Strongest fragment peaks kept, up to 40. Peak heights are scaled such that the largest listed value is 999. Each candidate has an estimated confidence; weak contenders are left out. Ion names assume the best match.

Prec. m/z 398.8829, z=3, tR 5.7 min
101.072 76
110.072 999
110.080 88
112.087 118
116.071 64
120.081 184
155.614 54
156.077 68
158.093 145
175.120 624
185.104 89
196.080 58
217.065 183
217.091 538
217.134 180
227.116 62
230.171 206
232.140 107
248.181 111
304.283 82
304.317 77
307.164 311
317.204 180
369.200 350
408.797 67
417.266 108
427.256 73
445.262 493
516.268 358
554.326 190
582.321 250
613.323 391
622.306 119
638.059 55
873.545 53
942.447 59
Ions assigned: y(1) 175.120; y(2) 232.140; y(3) 369.200; y(3)^2+ 185.104; y(4) 516.268; y(5) 613.323; y(5)^2+ 307.164; b(1) 317.204; b(2) 445.262; b(3) 582.321; y(1)-NH3 158.093; b(2)-H2O 427.256; a(2) 417.266; a(3) 554.326; Imm-Q 101.072; Imm-H 110.072; Imm-R-NH3 112.087; Imm-F 120.081; intact tag 230.171
Likeliest peptide: [TMT6plex]-SQHPFHGR
ID confidence: 0.99
Precursor error: +1.0 ppm
Intensity explained: 73%
Bonds covered: 7 of 7
From protein: Ubiquitin carboxyl-terminal hydrolase 30 (Usp30, D3ZPG5)

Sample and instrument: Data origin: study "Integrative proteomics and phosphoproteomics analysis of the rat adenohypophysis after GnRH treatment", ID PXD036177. Sampled organism(s): Rattus norvegicus. Sample conditions: material: adenohypophysis; multiplexed conditions: negative control and GnRH (gonadorelin) treated. Peptides were generated by digestion with trypsin. These are HCD spectra acquired on Q Exactive HF.